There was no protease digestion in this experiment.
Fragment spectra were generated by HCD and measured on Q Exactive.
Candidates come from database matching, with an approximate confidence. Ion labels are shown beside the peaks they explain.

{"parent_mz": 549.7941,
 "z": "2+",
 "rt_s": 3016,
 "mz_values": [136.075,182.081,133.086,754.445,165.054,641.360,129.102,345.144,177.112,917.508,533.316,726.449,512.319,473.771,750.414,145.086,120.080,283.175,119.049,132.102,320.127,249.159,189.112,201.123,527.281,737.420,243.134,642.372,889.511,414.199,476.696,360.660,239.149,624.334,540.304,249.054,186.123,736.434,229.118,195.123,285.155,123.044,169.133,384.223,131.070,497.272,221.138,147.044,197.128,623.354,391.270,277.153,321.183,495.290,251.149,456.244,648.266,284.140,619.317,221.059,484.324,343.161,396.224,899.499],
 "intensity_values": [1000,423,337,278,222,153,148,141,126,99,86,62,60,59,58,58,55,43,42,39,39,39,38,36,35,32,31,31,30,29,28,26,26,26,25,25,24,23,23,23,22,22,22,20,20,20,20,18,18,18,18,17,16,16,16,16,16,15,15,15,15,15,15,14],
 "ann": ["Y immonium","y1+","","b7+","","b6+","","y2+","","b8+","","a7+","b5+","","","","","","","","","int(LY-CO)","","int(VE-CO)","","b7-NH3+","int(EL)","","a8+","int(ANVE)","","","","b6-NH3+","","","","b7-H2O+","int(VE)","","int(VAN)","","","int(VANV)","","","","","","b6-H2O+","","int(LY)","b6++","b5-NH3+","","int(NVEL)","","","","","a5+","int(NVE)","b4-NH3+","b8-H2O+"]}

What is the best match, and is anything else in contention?
1) KVANVELYY	0.99

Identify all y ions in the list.
y1 and y2.